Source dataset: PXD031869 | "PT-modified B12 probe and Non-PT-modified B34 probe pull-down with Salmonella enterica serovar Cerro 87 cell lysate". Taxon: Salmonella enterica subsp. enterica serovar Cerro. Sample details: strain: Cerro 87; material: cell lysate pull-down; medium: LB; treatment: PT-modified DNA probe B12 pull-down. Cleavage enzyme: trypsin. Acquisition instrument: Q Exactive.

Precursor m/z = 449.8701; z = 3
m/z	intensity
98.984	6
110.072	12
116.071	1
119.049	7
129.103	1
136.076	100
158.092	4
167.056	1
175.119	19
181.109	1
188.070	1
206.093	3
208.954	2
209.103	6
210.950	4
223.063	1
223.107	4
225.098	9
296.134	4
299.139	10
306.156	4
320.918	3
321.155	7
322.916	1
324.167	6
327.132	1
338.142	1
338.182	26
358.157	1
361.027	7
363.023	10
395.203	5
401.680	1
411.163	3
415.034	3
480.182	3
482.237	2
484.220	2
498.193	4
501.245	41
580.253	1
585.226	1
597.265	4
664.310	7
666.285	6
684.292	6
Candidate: VSHASDSYYYR (confident)
Modifications: none
Monoisotopic mass: 1346.5891 Da
Error: -0.5 ppm
Bonds covered: 8 of 10
Source protein: Stress response protein ElaB (elaB, A0A3V7NAZ4)
Location: 56-66
Order not shown by the fragments: V1-H3
What each peak is: 110.07 H immonium; 136.08 Y immonium; 158.09 y1-NH3; 175.12 y1; 181.11 int(HA-CO); 209.10 int(HA); 225.10 int(SH); 296.13 int(SHA); 299.14 b6^2+; 306.16 b3-H2O; 321.16 y2-NH3; 324.17 b3; 327.13 int(YY); 338.18 y2; 395.20 b4; 411.16 int(HASD); 482.24 b5; 484.22 y3-NH3; 501.25 y3; 597.27 b6; 664.31 y4; 666.29 b7-H2O; 684.29 b7